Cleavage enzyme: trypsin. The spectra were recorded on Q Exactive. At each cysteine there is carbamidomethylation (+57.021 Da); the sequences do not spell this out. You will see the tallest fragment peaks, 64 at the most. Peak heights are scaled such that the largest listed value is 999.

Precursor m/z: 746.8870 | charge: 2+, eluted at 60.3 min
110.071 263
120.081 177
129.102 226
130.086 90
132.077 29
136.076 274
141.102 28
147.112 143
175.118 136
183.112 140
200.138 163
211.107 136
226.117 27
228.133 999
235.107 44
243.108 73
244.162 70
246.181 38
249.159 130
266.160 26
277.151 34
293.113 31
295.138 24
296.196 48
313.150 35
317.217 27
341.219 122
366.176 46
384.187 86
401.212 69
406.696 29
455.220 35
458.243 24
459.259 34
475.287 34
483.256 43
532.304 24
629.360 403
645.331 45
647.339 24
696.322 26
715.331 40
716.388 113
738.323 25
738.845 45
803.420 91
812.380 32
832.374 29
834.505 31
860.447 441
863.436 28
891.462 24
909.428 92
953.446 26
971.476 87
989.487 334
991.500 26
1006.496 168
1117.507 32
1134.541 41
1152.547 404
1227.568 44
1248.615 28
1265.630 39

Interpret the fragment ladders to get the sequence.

The 2+ precursor at m/z 746.8870 corresponds to a neutral mass of 1491.759 Da.

y ladder as read from the C-terminus, with water plus a proton (19.018) as the base:
y1 147.112: +128.094 = K
y2 246.181: +99.069 = V
y3 317.217: +71.036 = A
y5 475.287: +158.070 = a gap that may be A + S, or G + T (this step gives no order)
y6 532.304: +57.017 = G
y7 629.360: +97.056 = P
y8 716.388: +87.028 = S
y9 803.420: +87.032 = S
y10 860.447: +57.027 = G
y11 989.487: +129.040 = E
y12 1152.547: +163.060 = Y
y13 1265.630: +113.083 = L/I
Subtract the last y ion from the whole peptide (MH+): 227.14 = a gap that may be A + R, or L/I + N, or Q + V (this step gives no order)

For the b series, read from the N-terminus and start from a proton (1.007):
b2 228.133: +227.126 = a gap that may be A + R, or L/I + N, or Q + V (this step gives no order)
b3 341.219: +113.086 = L/I

Result: [227.126]LYEGSSPG[158.070]AVK, incomplete where a mass is shown. Each L may be isoleucine.

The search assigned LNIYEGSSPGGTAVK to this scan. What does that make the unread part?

227.126 Da is LN, whose residues add up to 227.127.
158.070 Da is GT, whose residues add up to 158.069.
Its calculated mass is 1491.757 Da, and the precursor gives 1491.759.

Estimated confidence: very high
Explained peaks: y1-H2O = 129.102; y1-NH3 = 130.086; Imm-Y = 136.076; y1 = 147.112; a2 = 200.138; b2-NH3 = 211.107; b2 = 228.133; y2 = 246.181; int. YE = 293.113; int. PGGT = 313.150; y3 = 317.217; b3 = 341.219; int. PGGTA = 384.187; y5 = 475.287; int. PGGTAV = 483.256; y6 = 532.304; y7 = 629.360; y8 = 716.388; y9 = 803.420; y10 = 860.447; y11-H2O = 971.476; y11 = 989.487; y12-H2O = 1134.541; y12 = 1152.547; y13-NH3 = 1248.615; y13 = 1265.630